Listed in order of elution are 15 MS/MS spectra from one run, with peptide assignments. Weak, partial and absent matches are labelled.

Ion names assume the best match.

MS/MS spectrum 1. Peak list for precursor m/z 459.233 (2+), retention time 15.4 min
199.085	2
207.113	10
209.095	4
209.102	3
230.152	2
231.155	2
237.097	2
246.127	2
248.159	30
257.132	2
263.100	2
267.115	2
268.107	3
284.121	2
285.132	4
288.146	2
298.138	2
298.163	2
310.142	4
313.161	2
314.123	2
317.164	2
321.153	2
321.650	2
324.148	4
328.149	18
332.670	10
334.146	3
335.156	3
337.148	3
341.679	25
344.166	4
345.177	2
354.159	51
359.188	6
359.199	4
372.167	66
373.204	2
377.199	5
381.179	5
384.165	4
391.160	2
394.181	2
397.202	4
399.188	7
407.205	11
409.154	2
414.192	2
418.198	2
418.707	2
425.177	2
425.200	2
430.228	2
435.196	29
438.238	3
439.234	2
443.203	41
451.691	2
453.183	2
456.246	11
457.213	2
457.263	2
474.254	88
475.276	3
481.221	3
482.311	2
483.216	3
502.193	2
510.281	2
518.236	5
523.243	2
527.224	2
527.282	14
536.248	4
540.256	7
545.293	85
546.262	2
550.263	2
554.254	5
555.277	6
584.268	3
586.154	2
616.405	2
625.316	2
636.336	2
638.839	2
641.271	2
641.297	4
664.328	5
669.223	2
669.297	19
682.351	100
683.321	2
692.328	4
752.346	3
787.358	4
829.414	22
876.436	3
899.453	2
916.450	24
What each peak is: none
Matches: no confident match
Part of the spectrum fits: SFHAPETK/2 at m/z 458.73, with y2 248.16, b3 372.17, b4 443.20, y4 474.25, b5 540.26, y5 545.29, b6 669.30, y6 682.35

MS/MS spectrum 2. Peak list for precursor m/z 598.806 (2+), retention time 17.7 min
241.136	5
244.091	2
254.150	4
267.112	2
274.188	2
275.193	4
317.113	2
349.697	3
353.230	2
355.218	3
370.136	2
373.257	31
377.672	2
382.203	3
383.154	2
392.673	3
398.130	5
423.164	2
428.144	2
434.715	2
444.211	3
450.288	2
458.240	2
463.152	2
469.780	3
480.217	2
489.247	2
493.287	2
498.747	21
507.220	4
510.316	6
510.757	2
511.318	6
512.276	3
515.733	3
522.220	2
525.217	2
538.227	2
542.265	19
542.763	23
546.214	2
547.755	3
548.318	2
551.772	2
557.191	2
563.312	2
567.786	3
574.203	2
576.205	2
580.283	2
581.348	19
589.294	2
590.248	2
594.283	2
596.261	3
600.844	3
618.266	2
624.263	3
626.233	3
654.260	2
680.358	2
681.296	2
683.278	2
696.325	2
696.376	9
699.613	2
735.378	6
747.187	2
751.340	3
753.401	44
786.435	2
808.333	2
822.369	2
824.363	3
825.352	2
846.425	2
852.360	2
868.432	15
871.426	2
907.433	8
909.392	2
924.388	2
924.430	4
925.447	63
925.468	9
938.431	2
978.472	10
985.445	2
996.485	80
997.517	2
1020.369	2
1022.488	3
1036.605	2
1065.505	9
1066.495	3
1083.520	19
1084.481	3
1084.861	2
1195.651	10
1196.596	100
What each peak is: none
Matches: unassigned

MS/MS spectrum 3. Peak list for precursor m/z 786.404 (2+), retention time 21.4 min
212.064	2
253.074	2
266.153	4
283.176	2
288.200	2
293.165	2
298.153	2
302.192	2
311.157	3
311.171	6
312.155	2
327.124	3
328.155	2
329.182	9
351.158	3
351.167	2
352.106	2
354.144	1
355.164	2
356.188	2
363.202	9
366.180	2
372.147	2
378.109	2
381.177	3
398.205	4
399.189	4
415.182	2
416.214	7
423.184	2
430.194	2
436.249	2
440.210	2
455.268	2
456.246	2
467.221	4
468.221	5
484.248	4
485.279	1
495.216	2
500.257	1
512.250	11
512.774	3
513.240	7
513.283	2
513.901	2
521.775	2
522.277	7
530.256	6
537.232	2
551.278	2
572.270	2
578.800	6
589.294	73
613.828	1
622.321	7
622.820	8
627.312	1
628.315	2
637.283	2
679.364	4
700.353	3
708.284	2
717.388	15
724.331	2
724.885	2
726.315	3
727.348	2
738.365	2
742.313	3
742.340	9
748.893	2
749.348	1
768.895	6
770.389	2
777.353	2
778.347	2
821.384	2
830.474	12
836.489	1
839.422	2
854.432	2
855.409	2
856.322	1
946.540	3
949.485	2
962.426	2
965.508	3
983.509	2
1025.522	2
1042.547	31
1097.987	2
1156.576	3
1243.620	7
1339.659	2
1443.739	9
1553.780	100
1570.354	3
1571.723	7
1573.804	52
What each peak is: none
Matches: unknown

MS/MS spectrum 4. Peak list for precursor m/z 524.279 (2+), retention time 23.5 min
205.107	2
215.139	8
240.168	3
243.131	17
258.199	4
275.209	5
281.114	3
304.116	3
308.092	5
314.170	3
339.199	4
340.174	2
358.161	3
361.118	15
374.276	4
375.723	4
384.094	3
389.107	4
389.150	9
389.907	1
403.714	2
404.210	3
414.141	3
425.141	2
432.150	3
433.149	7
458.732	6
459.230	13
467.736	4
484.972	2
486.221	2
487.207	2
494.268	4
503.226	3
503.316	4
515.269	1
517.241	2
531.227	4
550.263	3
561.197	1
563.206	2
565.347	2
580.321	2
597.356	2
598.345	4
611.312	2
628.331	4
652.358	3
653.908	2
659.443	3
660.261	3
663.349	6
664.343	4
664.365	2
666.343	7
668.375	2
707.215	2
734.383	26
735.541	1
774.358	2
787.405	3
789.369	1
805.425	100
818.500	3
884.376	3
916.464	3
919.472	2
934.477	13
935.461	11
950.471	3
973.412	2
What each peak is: none
Matches: unassigned

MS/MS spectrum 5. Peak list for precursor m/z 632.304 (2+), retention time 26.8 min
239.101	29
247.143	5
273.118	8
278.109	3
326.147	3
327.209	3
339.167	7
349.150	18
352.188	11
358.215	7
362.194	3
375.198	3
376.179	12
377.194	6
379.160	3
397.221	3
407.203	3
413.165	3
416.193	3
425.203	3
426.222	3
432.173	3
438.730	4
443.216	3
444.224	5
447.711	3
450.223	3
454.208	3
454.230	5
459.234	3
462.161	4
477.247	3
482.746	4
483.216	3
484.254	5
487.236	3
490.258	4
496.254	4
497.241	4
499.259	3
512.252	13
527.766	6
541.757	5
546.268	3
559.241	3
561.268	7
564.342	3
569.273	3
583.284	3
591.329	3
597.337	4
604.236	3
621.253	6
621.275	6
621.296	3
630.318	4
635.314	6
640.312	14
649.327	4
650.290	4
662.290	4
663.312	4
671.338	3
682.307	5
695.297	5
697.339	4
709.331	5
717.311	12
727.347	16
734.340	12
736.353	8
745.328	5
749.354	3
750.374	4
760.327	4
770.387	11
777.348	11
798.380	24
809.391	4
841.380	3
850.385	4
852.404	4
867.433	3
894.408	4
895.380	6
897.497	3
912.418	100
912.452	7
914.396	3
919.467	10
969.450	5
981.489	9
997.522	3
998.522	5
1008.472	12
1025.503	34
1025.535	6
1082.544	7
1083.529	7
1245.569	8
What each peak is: none
Matches: no confident match

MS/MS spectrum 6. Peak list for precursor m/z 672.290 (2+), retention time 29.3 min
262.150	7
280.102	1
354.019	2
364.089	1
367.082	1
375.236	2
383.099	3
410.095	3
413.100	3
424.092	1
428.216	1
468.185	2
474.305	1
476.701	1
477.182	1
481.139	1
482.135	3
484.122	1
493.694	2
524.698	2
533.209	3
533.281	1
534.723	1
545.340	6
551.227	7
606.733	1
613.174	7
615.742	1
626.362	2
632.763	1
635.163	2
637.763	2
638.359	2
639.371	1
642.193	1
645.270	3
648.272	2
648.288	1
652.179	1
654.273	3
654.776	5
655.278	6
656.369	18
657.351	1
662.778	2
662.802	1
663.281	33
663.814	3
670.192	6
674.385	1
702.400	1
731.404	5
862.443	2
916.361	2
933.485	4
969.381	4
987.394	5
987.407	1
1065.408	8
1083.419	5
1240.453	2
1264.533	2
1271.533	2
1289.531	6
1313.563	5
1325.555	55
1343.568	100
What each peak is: none
Matches: not identified

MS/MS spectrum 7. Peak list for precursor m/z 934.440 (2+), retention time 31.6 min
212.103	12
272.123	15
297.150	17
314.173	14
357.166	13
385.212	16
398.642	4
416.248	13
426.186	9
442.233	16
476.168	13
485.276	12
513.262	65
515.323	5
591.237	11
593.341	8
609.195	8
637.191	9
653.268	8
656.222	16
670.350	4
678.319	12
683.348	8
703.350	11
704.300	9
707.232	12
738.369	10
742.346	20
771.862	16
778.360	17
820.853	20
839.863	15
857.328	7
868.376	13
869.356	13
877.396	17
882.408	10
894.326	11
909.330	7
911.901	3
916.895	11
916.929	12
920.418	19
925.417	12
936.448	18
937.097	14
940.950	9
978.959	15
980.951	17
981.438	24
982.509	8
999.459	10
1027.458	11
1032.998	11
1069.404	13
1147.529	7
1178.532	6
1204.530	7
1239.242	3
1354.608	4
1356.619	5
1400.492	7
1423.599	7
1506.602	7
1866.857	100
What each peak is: none
Matches: not identified

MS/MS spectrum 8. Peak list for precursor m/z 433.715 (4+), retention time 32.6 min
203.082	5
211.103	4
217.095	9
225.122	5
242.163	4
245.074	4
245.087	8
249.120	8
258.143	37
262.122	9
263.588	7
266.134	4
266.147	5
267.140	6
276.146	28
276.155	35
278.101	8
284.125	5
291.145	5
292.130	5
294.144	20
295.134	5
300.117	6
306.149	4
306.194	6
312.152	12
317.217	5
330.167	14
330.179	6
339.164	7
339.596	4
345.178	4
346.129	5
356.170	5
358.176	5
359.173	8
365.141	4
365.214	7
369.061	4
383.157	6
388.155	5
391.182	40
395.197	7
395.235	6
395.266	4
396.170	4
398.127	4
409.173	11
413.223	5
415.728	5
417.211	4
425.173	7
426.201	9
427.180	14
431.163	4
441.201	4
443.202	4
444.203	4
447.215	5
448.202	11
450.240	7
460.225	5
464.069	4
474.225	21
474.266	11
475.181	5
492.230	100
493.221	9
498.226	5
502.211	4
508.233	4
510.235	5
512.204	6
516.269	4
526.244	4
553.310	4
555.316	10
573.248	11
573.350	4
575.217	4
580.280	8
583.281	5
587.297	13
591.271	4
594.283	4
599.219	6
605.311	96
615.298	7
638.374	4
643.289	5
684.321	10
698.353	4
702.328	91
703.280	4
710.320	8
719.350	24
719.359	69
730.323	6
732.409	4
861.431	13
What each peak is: none
Matches: no peptide assigned

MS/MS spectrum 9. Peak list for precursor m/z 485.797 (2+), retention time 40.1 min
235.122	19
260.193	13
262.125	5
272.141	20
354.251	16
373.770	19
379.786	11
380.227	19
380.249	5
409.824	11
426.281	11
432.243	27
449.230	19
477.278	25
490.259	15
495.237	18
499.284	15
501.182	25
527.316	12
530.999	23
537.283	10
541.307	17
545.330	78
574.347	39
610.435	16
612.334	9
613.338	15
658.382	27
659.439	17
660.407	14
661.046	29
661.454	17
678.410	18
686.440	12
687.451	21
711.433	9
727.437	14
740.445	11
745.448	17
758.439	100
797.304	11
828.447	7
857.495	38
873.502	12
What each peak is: none
Matches: no peptide assigned

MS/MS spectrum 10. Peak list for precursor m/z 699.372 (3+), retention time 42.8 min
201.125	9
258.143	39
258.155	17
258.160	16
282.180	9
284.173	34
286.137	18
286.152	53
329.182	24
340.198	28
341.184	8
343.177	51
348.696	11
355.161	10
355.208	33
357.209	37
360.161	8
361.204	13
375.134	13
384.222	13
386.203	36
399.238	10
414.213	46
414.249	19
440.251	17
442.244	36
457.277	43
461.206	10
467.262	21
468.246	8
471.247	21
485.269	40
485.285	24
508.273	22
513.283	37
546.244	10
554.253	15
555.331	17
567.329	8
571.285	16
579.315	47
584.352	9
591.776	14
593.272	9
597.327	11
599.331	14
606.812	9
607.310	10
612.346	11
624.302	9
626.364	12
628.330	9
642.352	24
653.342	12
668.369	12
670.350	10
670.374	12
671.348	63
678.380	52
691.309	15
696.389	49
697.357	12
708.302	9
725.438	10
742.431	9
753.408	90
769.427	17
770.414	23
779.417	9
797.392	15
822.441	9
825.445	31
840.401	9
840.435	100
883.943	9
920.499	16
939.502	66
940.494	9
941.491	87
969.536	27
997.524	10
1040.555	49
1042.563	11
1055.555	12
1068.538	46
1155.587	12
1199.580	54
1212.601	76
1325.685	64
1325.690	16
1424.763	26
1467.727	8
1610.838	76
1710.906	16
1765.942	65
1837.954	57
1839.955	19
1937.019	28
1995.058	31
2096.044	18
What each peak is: none
Matches: no reliable match
Part of the spectrum fits: TGVAGVWVIGDVTSGPMLAHK/3 at m/z 699.04, with b3 258.14, y2 284.17, b4 329.18, y3 355.21, b5 386.20, b6 485.27, y5 599.33, b7 671.35, y6 696.39, y7 753.41, y8 840.44, y9 941.49, y10 1040.56, b11 1055.56, y11 1155.59, y12 1212.60, y13 1325.69, y14 1424.76, y15 1610.84, y18 1837.95, y19 1937.02

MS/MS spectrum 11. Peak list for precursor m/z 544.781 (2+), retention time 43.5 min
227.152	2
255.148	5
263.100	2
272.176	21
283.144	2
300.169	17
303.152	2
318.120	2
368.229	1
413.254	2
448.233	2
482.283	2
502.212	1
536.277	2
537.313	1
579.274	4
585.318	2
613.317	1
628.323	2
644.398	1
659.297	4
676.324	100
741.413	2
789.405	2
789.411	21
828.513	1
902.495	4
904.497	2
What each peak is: none
Matches: no peptide assigned
Part of the spectrum fits: WLIPMIC(+57.02)R/2 at m/z 544.79, with b2 300.17, b3 413.25, y3 448.23, y4 579.27, y5 676.32, y6 789.41, y7 902.50

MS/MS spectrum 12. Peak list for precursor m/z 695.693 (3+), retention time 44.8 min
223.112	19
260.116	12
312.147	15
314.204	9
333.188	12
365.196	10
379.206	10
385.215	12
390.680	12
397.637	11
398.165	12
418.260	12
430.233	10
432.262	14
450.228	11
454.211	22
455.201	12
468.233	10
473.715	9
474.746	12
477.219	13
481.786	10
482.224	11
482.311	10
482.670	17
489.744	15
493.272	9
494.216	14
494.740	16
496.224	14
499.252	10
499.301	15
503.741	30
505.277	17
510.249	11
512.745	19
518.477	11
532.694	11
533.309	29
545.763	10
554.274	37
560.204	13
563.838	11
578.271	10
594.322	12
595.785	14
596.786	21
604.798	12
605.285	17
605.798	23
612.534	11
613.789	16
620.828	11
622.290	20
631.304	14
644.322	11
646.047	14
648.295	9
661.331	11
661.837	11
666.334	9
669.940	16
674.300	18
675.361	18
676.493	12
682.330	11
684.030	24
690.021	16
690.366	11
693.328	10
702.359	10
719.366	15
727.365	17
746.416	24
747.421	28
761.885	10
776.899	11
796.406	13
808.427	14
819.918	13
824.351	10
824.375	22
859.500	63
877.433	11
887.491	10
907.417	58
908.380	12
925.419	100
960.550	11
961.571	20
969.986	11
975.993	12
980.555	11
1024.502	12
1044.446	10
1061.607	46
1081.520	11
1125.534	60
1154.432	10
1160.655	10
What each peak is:
  333.19 y2
  432.26 y3
  533.31 y4
  746.42 y6
  859.50 y7
  960.55 y8
  1061.61 y9
  1160.66 y10
  510.25 b5
  824.38 b8
  925.42 b9
  1024.50 b10
  512.75 b10++
  1125.53 b11
  613.79 b12++
  727.37 b14++
  776.90 b15++
  969.99 b18++
  365.20 y6-NH3++
  907.42 b9-H2O
  908.38 b9-NH3
  454.21 b9-H2O++
  503.74 b10-H2O++
  554.27 b11-H2O++
  604.80 b12-H2O++
  605.29 b12-NH3++
  661.33 b13-H2O++
  661.84 b13-NH3++
  690.02 precursor-NH3+++
  379.21 int AGHL
Matches:
  MAGHLGQETVTTLNVTVWK, 0.90
Modified residues: none

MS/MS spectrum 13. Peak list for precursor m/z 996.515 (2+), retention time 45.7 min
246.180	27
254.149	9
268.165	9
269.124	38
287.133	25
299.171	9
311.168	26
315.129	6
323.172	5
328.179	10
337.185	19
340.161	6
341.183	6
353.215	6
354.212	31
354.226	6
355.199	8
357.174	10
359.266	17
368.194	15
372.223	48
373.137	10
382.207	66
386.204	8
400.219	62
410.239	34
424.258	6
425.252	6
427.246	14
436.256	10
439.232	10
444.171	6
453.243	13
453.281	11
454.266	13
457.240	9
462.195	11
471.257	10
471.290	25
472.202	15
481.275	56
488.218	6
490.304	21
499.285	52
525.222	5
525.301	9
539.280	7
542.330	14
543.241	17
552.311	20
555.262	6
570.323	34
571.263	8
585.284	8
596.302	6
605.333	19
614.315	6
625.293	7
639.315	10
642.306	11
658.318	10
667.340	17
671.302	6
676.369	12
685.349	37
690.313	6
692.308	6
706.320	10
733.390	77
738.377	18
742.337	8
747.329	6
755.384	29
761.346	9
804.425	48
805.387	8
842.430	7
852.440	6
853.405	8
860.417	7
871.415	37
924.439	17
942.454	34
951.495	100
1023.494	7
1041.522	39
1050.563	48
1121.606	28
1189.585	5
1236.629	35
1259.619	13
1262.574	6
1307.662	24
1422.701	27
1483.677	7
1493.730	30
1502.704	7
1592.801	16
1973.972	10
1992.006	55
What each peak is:
  246.18 y2
  359.27 y3
  490.30 y4
  605.33 y5
  676.37 y6
  733.39 y7
  804.43 y8
  951.50 y9
  1050.56 y10
  1121.61 y11
  1236.63 y12
  1307.66 y13
  1422.70 y14
  1493.73 y15
  1592.80 y16
  287.13 b4
  400.22 b5
  499.29 b6
  570.32 b7
  685.35 b8
  871.42 b10
  942.45 b11
  1041.52 b12
  1259.62 b14
  1502.70 b17
  269.12 b4-H2O
  382.21 b5-H2O
  481.28 b6-H2O
  552.31 b7-H2O
  667.34 b8-H2O
  738.38 b9-H2O
  853.41 b10-H2O
  924.44 b11-H2O
  1023.49 b12-H2O
  372.22 a5
  471.29 a6
  542.33 a7
  1992.01 precursor
  315.13 int AGAD
  357.17 int VADA
  373.14 int ADAD
Matches:
  AGASIVADADAVFAGADMIVK, 0.90
Modified residues: none

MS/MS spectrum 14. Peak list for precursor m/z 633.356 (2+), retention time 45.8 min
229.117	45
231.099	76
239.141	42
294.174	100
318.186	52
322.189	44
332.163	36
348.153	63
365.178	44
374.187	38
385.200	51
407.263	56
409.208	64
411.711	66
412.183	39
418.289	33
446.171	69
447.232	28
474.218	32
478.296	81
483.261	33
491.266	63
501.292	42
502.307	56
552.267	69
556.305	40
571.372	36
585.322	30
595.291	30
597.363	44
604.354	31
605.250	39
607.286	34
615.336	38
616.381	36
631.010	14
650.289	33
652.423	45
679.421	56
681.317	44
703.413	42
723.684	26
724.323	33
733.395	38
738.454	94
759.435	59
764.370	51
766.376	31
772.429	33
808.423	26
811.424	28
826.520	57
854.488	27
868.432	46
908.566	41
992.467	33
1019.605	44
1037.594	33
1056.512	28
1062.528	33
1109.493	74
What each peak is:
  407.26 y3
  478.30 y4
  738.45 y6
  908.57 y8
  1037.59 y9
  229.12 b2
  1019.61 y9-H2O
Matches:
  VEEGIFLALFK, 0.75

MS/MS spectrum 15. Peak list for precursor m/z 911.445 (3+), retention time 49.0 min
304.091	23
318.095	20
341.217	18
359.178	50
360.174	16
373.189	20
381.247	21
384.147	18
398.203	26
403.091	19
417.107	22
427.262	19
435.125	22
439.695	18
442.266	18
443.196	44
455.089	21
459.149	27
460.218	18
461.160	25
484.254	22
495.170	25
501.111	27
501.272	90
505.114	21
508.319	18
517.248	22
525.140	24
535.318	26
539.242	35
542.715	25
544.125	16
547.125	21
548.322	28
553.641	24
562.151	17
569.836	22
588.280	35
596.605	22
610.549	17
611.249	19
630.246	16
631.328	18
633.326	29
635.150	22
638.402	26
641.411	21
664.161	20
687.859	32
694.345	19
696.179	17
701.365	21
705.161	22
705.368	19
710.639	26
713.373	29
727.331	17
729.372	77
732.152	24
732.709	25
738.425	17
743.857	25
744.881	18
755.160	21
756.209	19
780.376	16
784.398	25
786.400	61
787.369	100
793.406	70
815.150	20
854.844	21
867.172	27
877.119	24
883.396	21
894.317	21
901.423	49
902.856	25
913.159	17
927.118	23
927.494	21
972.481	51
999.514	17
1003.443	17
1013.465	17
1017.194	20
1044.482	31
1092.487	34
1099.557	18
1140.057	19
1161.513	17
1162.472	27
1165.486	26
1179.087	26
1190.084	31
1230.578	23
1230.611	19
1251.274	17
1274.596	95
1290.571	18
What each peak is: none
Matches: unassigned

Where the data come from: Taxon: Caulobacter vibrioides NA1000. Conditions of this sample: strain: NA1000; material: whole cells. The proteins underwent trypsin digestion. Instrument: timsTOF Pro.